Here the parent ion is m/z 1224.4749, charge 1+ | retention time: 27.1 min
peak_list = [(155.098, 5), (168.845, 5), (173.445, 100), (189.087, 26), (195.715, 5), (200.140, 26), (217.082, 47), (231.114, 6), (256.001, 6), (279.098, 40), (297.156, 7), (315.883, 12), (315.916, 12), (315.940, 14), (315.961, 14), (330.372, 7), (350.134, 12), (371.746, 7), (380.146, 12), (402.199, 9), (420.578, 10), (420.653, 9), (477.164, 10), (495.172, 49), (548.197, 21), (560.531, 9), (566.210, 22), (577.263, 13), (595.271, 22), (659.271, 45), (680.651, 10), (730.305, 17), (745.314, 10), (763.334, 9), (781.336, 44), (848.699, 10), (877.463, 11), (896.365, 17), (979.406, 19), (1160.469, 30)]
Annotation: 659.271 is y5+, 730.305 is y6+, 217.082 is b2+, 380.146 is b3+, 495.172 is b4+, 566.210 is b5+, 781.336 is b7+, 896.365 is b8+, 595.271 is y5-CH4SO+, 548.197 is b5-H2O+, 979.406 is b9-CH4SO+, 189.087 is a2+, 1160.469 is p-CH4SO+, 200.140 is internal AK, 279.098 is internal YD, 350.134 is internal YDA, 402.199 is internal DAKS
Sequence: SEYDAKSDM(ox)Y, probability 99%
PTMs: oxidation on M9
Intensity explained: 60%
Bond coverage: 6 of 9
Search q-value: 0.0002
From protein: Eukaryotic translation initiation factor 2-alpha kinase 1 (EIF2AK1, Q9BQI3)
Taxon: Homo sapiens
Precursor neutral mass: 1223.468 Da

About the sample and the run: Biological source: Homo sapiens. The experiment did not involve protease digestion of the sample. Instrument | Orbitrap Fusion.